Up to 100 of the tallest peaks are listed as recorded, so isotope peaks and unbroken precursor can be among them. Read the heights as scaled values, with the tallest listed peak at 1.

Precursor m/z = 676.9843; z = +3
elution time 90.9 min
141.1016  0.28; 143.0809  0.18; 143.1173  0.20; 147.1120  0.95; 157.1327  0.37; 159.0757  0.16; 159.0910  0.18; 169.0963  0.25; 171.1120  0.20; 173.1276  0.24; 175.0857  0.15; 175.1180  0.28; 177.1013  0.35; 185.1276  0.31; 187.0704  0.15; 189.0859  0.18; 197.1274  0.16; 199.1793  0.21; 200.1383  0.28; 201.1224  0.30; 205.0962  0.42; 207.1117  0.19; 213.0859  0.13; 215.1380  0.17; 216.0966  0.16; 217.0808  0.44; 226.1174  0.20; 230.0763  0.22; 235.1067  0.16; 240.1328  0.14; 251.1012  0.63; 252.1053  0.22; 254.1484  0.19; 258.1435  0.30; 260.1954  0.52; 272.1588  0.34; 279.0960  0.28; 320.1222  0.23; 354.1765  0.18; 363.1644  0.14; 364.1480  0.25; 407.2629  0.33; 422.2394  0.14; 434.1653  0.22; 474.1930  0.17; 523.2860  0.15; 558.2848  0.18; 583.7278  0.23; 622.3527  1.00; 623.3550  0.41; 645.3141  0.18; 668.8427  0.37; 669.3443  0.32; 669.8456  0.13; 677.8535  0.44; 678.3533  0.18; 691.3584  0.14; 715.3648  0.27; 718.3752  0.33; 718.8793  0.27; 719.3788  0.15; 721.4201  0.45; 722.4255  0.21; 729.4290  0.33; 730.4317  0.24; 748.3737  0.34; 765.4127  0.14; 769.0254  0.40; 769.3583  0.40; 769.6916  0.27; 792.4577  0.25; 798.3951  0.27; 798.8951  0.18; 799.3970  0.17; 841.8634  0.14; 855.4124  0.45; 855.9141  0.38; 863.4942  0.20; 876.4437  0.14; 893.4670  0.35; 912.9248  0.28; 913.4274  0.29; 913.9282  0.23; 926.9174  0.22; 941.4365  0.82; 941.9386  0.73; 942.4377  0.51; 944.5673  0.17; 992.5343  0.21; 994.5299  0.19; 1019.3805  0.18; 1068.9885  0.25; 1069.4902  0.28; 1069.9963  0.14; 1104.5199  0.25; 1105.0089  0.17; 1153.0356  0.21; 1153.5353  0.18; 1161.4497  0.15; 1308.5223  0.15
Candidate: FGDNC(cam)VSRDDAAVGSAFLK (very strong)
Precursor error: -3.0 ppm; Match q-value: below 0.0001; Protein: ArfGAP with SH3 domain, ankyrin repeat and PH domain 2b (asap2b, A0A671VZ50); Residues: 82-100; Neutral mass: 2027.931 Da
Peak annotations: 147.11 is y1, 260.20 is y2, 407.26 is y3, 622.35 is y6, 721.42 is y7, 792.46 is y8, 863.49 is y9, 668.84 is y13 2+, 718.38 is y14 2+, 798.40 is y15 2+, 855.41 is y16 2+, 912.92 is y17 2+, 941.44 is y18 2+, 205.10 is b2, 320.12 is b3, 434.17 is b4, 583.73 is b10 2+, 1308.52 is b12, 177.10 is a2, 216.10 is int. GSA, 363.16 is int. GSAF, 474.19 is int. SRDD, 623.36 is y6 iso1, 669.34 is y13 2+ iso1, 669.85 is y13 2+ iso2, 718.88 is y14 2+ iso1, 719.38 is y14 2+ iso2, 722.43 is y7 iso1, 798.90 is y15 2+ iso1, 799.40 is y15 2+ iso2, 855.91 is y16 2+ iso1, 913.43 is y17 2+ iso1, 913.93 is y17 2+ iso2, 941.94 is y18 2+ iso1, 942.44 is y18 2+ iso2

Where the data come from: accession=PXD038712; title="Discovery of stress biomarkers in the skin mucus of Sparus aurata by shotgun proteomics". Species sampled: Sparus aurata. The sample: material: skin mucus; treatment: hypoxia. The digesting enzyme was trypsin. Which instrument? Q Exactive.